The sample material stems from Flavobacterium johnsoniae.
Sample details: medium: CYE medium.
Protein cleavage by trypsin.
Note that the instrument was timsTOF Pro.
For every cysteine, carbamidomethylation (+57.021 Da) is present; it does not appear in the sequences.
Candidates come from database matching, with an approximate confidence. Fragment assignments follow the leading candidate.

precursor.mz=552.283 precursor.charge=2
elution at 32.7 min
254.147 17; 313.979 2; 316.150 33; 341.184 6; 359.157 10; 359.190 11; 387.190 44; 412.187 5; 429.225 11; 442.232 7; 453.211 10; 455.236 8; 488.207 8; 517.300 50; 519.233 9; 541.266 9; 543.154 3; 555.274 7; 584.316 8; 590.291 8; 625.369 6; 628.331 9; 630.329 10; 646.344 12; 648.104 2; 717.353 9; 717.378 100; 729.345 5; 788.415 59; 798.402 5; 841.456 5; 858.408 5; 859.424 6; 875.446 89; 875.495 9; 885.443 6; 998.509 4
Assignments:
ion	m/z
y4	517.300
y5 +E	646.344
y6 +A	717.378
y6 2+	359.190
y7 +A	788.415
y8 +S	875.446
b3 +DLS	316.150
b4 +A	387.190
y5-H2O	628.331
y8-H2O 2+	429.225
internal SAAE	359.157
internal AELQ	442.232
Best match: DLSAAELQEK 99%
Modifications: none
Calculated monoisotopic mass: 1102.5506 Da
Cleavages seen: 5 of 9
Protein's organism: Flavobacterium johnsoniae